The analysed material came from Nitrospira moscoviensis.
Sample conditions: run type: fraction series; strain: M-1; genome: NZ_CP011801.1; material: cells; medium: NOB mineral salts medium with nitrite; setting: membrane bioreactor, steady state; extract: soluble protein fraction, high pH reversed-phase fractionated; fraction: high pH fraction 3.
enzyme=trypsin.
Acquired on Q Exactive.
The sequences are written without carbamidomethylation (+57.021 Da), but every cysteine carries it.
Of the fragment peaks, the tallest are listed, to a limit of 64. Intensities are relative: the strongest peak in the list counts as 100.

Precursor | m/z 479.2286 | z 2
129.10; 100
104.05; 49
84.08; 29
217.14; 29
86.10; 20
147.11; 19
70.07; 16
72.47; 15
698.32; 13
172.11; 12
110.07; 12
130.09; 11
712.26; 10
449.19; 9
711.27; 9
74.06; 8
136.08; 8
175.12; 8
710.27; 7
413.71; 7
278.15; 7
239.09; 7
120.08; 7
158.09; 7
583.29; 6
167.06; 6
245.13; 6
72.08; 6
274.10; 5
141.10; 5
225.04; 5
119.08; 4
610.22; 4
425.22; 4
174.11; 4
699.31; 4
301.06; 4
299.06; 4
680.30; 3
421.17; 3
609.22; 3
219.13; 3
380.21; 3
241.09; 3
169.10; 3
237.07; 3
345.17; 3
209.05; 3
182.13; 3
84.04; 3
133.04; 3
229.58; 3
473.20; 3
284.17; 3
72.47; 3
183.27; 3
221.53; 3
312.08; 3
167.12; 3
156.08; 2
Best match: MKDGTFMK
Est. probability: 0.99
Runners-up: none in contention
Molecular formula: C41H68N10O12S2
Error: -3.5 ppm
Matched intensity: 50%
Bonds covered: 6 of 7
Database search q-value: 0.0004
Protein match: Glucokinase (glk, A0A0K2G7X1)
Taxon: Nitrospira moscoviensis
Assignments: Imm-T at 74.06 | Imm-K-17 at 84.08 | Imm-M at 104.05 | Imm-F at 120.08 | y1-18 at 129.10 | y1-17 at 130.09 | y1 at 147.11 | int. DGT at 274.10 | y2 at 278.15 | y7^2+ at 413.71 | int. DGTF at 421.17 | y3 at 425.22 | y5 at 583.29 | b6 at 680.30 | y6 at 698.32